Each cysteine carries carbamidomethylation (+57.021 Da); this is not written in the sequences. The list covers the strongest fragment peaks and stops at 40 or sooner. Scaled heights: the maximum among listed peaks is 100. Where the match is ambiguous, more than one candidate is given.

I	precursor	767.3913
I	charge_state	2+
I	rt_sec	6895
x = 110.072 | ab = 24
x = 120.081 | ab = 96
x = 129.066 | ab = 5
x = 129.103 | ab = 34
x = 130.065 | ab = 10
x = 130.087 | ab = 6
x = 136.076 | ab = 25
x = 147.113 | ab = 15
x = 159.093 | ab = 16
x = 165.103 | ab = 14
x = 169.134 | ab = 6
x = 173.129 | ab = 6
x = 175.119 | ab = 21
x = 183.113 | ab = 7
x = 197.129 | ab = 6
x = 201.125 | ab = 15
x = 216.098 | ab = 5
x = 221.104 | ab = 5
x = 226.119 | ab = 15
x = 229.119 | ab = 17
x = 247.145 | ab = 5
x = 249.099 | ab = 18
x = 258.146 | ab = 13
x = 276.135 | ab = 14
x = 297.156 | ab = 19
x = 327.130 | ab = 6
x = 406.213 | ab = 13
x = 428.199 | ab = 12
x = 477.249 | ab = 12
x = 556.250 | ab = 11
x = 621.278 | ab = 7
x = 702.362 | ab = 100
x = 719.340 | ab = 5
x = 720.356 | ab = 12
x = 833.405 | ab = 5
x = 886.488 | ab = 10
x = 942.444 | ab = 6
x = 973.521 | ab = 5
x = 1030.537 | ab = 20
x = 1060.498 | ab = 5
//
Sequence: LDFQGSAIPQAMQK
P(correct): 99%
Matched intensity: 66% | Bond coverage: 9 of 13 | Protein: Prostaglandin reductase 3 (PTGR3, Q8N4Q0) | Location: 22-35
Peak assignments:
120.081  imm. F
129.103  y(1)-H2O
130.087  y(1)-NH3
147.113  y(1)
201.125  a(2)
216.098  internal GSA
226.119  internal PQ
229.119  b(2)
258.146  y(2)-NH3
276.135  internal FQ
297.156  internal PQA
406.213  y(3)
428.199  internal PQAM
477.249  y(4)
702.362  y(6)
719.340  b(7)
886.488  y(8)
973.521  y(9)
1030.537  y(10)

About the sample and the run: Sample origin: Homo sapiens. Sample conditions: material: colon mucosa biopsy (sigmoid); clinical group: healthy control; method: nanoLC C18, Q Exactive Plus, positive DDA, label-free. Peptides were fragmented with HCD.